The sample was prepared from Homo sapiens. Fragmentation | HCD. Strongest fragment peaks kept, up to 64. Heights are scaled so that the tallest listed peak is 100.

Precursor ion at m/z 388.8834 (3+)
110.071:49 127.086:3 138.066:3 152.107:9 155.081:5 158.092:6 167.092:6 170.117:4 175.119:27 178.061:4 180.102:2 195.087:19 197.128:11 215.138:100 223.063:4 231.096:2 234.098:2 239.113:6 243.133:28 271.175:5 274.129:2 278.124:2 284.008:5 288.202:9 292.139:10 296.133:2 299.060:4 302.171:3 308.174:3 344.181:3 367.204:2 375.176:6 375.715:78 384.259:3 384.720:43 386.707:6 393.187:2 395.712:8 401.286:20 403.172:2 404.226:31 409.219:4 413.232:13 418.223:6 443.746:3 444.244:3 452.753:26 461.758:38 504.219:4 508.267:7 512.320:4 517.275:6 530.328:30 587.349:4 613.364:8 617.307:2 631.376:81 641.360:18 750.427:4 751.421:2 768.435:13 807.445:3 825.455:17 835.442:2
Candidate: LEPGHTELLR, 99%
Formula: C51H85N15O16
Precursor mass error: -1.3 ppm
From protein: FAS-associated death domain protein (FADD, Q13158)
Residues: 55-64
Taxon: Homo sapiens
Measured neutral mass: 1163.628 Da
Marked peaks:
110.071 49 Imm-H
127.086 3 int. PG-CO
138.066 3 none
152.107 9 none
155.081 5 int. PG
158.092 6 y1-NH3
167.092 6 int. GH-CO
170.117 4 none
175.119 27 y1
178.061 4 none
180.102 2 none
195.087 19 int. GH
197.128 11 none
215.138 100 a2
223.063 4 none
231.096 2 int. TE
234.098 2 none
239.113 6 int. HT
243.133 28 b2
271.175 5 y2-NH3
274.129 2 none
278.124 2 int. GHT-H2O
284.008 5 none
288.202 9 y2
292.139 10 int. PGH
296.133 2 int. GHT
299.060 4 none
302.171 3 none
308.174 3 y8+++
344.181 3 int. TEL
367.204 2 none
375.176 6 none
375.715 78 y6-H2O++
384.259 3 y3-NH3
384.720 43 y6++
386.707 6 none
393.187 2 int. PGHT
395.712 8 none
401.286 20 y3
403.172 2 none
404.226 31 y7-H2O++
409.219 4 none
413.232 13 y7++
418.223 6 none
443.746 3 none
444.244 3 none
452.753 26 y8-H2O++
461.758 38 y8++
504.219 4 none
508.267 7 none
512.320 4 y4-H2O
517.275 6 y9-H2O++
530.328 30 y4
587.349 4 none
613.364 8 y5-H2O
617.307 2 b6-H2O
631.376 81 y5
641.360 18 none
750.427 4 y6-H2O
751.421 2 none
768.435 13 y6
807.445 3 y7-H2O
825.455 17 y7
835.442 2 none